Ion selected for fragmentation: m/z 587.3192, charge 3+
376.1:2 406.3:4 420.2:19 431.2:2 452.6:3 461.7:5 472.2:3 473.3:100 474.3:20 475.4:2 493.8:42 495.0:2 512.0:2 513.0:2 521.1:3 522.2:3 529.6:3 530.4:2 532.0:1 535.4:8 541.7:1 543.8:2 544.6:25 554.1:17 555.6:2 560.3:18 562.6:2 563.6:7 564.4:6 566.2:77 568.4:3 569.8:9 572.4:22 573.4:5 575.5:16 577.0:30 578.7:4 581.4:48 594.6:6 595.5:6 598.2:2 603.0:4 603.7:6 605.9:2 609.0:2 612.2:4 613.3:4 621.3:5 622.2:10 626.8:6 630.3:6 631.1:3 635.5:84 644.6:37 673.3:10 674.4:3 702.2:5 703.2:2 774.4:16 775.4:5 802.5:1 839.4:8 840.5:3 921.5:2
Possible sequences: {"[TMT6plex]-QTNEHM[Oxidation]TTVPK[TMT6plex]": 0.99}
Formula: C69[13C]8H128N18[15N]2O24S
Mass error: +1.0 ppm
Explained intensity: 58%
Cleavages seen: 5 of 10
From protein: DNA repair and recombination protein RDH54 (RDH54, P38086)
Residues: 241-251
Protein's organism: Saccharomyces cerevisiae
Precursor neutral mass: 1758.936 Da
Assignments: 473.3 [y2] | 572.4 [y3] | 673.3 [y4] | 774.4 [y5] | 921.5 [y6] | 839.4 [b5] | 420.2 [b5^2] | 493.8 [b6^2] | 544.6 [b7^2] | 644.6 [b9^2] | 635.5 [b9-H2O^2] | 581.4 [parent-H2O^3] | 474.3 [y2 M+1] | 674.4 [y4 M+1] | 775.4 [y5 M+1] | 840.5 [b5 M+1]

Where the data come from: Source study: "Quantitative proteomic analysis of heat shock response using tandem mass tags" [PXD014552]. Derived from Saccharomyces cerevisiae. Recorded for this sample: run type: fraction series; method: TMT 2-plex, multinotch SPS-MS3, Orbitrap Fusion; fraction: fraction 15. Expect fragment mass errors of up to 0.5 m/z.